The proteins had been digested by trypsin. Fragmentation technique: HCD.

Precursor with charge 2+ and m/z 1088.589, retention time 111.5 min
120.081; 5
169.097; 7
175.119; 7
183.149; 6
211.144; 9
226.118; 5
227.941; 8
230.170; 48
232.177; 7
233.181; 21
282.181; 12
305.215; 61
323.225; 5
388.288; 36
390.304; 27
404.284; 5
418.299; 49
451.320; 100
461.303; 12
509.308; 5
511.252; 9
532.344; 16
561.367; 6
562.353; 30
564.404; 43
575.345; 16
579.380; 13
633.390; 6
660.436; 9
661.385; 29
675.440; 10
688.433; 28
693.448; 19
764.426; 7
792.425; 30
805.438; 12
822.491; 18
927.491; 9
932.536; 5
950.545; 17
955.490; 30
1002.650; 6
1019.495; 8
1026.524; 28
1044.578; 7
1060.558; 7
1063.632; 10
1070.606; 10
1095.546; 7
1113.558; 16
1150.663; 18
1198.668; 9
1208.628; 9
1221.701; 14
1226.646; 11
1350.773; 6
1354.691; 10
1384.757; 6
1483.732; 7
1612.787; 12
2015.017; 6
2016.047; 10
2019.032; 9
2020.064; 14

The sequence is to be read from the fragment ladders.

Taking the precursor at m/z 1088.589 with its charge of 2+, we get a neutral mass of 2175.163 Da.

We read the y series from the C-terminus, starting from water plus a proton (19.018):
y1 451.320: +432.302 = K(+304.21)
y2 564.404: +113.084 = L/I
y3 693.448: +129.044 = E
y4 822.491: +129.043 = E
y5 950.545: +128.054 = Q
y6 1063.632: +113.087 = L/I
y7 1150.663: +87.031 = S
y8 1221.701: +71.038 = A
y9 1384.757: +163.056 = Y
The whole peptide (MH+) lies 791.41 above the last y ion, matching a gap, not read here

b ions in order from the N-terminus, measured from a proton (1.007):
b1 418.299: +417.292 = L/I with the terminal +304.21
b2 532.344: +114.045 = N
b3 661.385: +129.041 = E
b4 792.425: +131.040 = M
b5 955.490: +163.065 = Y
b6 1026.524: +71.034 = A
b7 1113.558: +87.034 = S
b8 1226.646: +113.088 = L/I
b9 1354.691: +128.045 = Q
b10 1483.732: +129.041 = E
b11 1612.787: +129.055 = E
Subtract the last b ion from the whole peptide (MH+, less water): 545.37 = perhaps K(+304.21) + L/I (order unknown)

[+304.2071]-INEMYASLQEELK[+304.2071], calculated mass 2175.174 Da, is the peptide that was matched. The mass differences alone cannot distinguish L from I.

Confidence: probable
Labelled peaks: whole tag = 305.215; a1 = 390.304; b1 = 418.299; y1 = 451.320; b2 = 532.344; y2 = 564.404; a3 = 633.390; b3 = 661.385; y3-18 = 675.440; y3 = 693.448; a4 = 764.426; b4 = 792.425; y4 = 822.491; a5 = 927.491; y5-18 = 932.536; y5 = 950.545; b5 = 955.490; b6 = 1026.524; y6 = 1063.632; b7-18 = 1095.546; b7 = 1113.558; y7 = 1150.663; b8-18 = 1208.628; y8 = 1221.701; b8 = 1226.646; b9 = 1354.691; y9 = 1384.757; b10 = 1483.732; b11 = 1612.787